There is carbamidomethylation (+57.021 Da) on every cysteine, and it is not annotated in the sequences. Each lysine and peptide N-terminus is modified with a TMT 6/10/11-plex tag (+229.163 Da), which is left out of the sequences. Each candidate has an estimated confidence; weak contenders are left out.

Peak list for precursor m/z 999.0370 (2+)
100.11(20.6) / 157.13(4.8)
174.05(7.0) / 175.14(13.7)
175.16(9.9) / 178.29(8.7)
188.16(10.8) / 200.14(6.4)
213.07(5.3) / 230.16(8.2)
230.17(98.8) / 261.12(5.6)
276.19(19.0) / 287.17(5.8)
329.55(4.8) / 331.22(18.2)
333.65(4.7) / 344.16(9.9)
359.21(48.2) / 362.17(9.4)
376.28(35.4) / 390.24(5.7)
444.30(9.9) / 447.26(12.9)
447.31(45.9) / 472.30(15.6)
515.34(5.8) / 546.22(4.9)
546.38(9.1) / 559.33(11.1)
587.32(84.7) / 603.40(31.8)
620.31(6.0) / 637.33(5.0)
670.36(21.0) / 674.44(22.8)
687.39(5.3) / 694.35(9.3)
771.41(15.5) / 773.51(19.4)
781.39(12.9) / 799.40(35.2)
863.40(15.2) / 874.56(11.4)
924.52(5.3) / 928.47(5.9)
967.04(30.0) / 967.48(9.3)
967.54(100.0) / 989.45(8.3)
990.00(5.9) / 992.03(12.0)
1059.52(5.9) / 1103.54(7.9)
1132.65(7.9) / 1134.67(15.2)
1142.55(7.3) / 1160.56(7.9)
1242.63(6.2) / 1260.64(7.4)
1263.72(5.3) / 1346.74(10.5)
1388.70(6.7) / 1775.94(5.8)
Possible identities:
#1 ELDM[Oxidation]EPYTVAGVAK 99%
Theoretical neutral mass: 1996.0593 Da
Explained intensity: 59%
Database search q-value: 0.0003
Source protein: Ubiquitin carboxyl-terminal hydrolase 9X (Usp9x, P70398)
Location: 1821-1834
Protein's organism: Mus musculus
Observed mass: 1996.059 Da
Order not shown by the fragments: P6-Y7
Matched peaks: 376.28 = y1 | 447.31 = y2 | 546.38 = y3 | 603.40 = y4 | 674.44 = y5 | 773.51 = y6 | 874.56 = y7 | 1134.67 = y9 | 1263.72 = y10 | 359.21 = b1 | 472.30 = b2 | 587.32 = b3 | 863.40 = b5 | 670.36 = b4-64 | 799.40 = b5-64 | 1059.52 = b7-64 | 1160.56 = b8-64 | 331.22 = a1 | 444.30 = a2 | 559.33 = a3 | 967.04 = precursor-64^2 | 344.16 = int PYT-18 | 362.17 = int PYT | 230.17 = intact tag

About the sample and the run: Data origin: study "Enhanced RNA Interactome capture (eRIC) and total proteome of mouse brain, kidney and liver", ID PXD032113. The sample is from Mus musculus. Sample details: strain: C57BL/6J; genotype: wild type. Peptides were generated by digestion with trypsin. The instrument was Orbitrap Fusion Lumos.